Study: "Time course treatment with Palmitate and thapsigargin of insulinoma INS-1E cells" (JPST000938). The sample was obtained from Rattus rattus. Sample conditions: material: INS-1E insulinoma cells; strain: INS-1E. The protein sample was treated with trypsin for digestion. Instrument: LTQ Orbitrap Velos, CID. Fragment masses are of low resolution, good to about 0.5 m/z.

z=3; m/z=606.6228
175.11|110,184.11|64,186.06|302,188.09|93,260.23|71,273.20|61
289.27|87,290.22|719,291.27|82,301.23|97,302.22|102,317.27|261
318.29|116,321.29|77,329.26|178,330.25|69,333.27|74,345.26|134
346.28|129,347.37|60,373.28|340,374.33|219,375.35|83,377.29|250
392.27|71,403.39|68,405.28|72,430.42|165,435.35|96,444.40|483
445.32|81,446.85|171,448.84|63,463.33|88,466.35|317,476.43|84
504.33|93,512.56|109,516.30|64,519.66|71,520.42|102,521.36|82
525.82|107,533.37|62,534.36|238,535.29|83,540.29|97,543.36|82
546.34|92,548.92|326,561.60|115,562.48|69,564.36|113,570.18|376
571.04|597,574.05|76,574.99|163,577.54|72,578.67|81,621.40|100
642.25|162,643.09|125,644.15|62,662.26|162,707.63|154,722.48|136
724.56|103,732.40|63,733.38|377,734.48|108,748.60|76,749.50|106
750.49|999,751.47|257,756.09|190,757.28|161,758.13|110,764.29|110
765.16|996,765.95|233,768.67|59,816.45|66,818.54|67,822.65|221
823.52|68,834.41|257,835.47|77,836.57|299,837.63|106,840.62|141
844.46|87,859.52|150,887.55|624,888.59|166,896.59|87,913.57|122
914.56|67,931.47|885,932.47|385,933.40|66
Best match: (itraq8)-SATGEHPTAQEDDR
Posterior probability: 99%
Mods: an iTRAQ 8-plex tag on the N-terminus
Chemical formula: C66[13C]7H116N23[15N]O30
Monoisotopic mass: 1816.8494 Da
Share of listed intensity explained: 50%
Protein match: Zinc finger protein 618 (Zfp618, A0ABK0LRP2)
Residues the ladder does not order: Q10-E11
Annotated peaks: 175.11 is y1; 290.22 is y2; 405.28 is y3; 662.26 is y5; 733.38 is y6; 834.41 is y7; 931.47 is y8; 466.35 is y8^2; 392.27 is b1; 463.33 is b2; 564.36 is b3; 621.40 is b4; 750.49 is b5; 887.55 is b6; 444.40 is b6^2; 543.36 is b8^2; 707.63 is b11^2; 765.16 is b12^2; 822.65 is b13^2; 273.20 is y2-NH3; 516.30 is y4-H2O; 816.45 is y7-H2O; 546.34 is b3-H2O; 732.40 is b5-H2O; 435.35 is a2; 722.48 is a5; 859.52 is a6; 534.36 is y4 or b8-H2O^2; 734.48 is y6 M+1; 751.47 is b5 M+1; 835.47 is y7 M+1; 888.59 is b6 M+1; 932.47 is y8 M+1